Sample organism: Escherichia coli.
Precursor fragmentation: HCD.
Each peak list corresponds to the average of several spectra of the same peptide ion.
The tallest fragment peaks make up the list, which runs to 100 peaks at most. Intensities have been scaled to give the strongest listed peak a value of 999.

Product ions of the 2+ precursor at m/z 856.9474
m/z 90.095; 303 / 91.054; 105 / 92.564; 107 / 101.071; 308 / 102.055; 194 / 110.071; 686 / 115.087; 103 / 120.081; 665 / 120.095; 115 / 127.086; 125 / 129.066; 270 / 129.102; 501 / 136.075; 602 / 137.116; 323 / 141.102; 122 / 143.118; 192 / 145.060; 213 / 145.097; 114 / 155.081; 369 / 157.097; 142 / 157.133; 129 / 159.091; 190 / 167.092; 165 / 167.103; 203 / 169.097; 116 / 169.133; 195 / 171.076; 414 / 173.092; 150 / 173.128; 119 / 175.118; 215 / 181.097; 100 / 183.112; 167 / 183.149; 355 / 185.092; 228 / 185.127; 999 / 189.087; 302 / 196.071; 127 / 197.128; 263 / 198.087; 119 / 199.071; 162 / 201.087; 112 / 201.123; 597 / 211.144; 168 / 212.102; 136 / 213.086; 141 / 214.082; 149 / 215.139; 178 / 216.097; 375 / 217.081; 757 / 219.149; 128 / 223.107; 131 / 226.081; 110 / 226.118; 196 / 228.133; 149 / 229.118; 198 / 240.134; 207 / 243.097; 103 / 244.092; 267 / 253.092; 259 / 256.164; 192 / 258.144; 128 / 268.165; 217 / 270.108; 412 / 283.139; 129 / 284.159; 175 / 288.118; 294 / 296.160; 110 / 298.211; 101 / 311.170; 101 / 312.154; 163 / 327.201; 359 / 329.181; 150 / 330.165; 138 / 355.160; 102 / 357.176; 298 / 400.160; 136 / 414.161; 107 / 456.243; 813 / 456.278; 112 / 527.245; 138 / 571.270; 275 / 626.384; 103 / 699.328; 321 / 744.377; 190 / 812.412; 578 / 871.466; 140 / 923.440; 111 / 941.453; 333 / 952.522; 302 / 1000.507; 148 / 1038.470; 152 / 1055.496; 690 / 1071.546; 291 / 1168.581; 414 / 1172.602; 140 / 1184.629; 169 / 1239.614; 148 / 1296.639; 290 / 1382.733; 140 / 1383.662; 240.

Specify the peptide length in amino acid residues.
16 residues long.

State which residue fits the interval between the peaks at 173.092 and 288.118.
Gap 115.026: aspartate (D), residue mass 115.027.

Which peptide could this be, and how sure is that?
ATDIQLAENMGITGLR[+10.0083]
Match confidence: 99%

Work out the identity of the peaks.
101.071 (immonium Q), 102.055 (immonium E), 145.097 (a2), 155.081 (b2-H2O), 173.092 (b2), 185.127 (y1), 270.108 (b3-H2O), 288.118 (b3), 298.211 (y2), 456.278 (y4), 626.384 (y6), 871.466 (y8), 1000.507 (y9), 1071.546 (y10), 1184.629 (y11)

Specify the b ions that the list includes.
b2 and b3.